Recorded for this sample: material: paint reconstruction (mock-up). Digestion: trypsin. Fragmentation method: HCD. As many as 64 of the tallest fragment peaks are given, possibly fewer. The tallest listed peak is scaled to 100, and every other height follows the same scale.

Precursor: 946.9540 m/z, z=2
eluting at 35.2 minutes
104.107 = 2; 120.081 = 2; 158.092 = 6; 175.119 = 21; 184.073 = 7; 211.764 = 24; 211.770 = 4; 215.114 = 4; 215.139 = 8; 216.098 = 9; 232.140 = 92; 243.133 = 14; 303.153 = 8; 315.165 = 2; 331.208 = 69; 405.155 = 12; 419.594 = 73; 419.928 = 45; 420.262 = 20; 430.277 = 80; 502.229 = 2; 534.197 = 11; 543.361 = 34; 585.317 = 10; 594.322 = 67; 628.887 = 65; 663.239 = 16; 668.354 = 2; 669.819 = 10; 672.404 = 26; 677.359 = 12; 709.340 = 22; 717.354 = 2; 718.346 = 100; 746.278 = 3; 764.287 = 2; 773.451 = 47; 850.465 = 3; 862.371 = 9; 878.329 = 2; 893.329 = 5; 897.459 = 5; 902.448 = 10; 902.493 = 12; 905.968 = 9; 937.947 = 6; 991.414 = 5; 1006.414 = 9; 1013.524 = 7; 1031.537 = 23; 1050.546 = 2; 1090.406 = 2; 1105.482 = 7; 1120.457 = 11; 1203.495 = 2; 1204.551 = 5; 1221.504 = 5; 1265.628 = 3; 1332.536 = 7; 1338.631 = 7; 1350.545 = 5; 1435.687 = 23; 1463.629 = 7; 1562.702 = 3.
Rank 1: IETNPC[+47.9847]REETEIVVGR
Conf.: probable, 90%
Competing matches: none found
PTMs: trioxidation on C6 | Precursor error: -0.6 ppm | Intensity explained: 70% | Taxon: Gallus gallus | Order not fixed by the main ion series: I1-E2, T3-N4
Annotated peaks:
175.119 → y1
232.140 → y2
331.208 → y3
430.277 → y4
543.361 → y5
672.404 → y6
773.451 → y7
902.493 → y8
1031.537 → y9
594.322 → y10++
1338.631 → y11
669.819 → y11++
1435.687 → y12
718.346 → y12++
243.133 → b2
862.371 → b7
991.414 → b8
1120.457 → b9
1221.504 → b10
1350.545 → b11
1463.629 → b12
1562.702 → b13
158.092 → y1-NH3
215.114 → y2-NH3
1013.524 → y9-H2O
585.317 → y10-H2O++
709.340 → y12-H2O++
1203.495 → b10-H2O
1332.536 → b11-H2O
215.139 → a2
937.947 → prec-H2O++
216.098 → internal-TN
405.155 → internal-PC[+47.9847]R
534.197 → internal-PC[+47.9847]RE
663.239 → internal-PC[+47.9847]REE
764.287 → internal-PC[+47.9847]REET